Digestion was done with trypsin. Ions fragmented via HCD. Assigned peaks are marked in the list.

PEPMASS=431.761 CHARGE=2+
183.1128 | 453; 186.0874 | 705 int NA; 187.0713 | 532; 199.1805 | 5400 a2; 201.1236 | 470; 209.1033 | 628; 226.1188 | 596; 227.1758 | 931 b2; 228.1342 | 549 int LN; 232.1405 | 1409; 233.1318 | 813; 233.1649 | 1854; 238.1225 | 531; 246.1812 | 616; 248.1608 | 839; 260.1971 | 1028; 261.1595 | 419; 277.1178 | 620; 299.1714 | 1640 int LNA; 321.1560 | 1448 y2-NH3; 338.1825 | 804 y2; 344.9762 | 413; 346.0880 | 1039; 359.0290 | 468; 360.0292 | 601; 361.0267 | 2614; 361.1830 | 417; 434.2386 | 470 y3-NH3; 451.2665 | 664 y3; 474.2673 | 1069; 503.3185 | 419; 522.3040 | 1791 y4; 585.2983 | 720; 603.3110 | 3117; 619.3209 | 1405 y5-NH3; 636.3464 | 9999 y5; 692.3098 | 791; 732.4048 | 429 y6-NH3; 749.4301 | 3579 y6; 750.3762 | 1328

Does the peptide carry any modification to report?
No, nothing to report.

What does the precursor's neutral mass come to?
Computed: 861.507 Da. Method: (m/z − 1.00728) × 2.

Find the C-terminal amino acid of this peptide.
Arginine, symbol R.

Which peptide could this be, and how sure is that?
{"ILNALYR": "99%"}
Probably co-isolated: LFEIEGR, 2+, precursor 432.23. Ions: 232.14 -> y2; 261.16 -> b2; 361.18 -> y3; 474.27 -> y4; 603.31 -> y5; 750.38 -> y6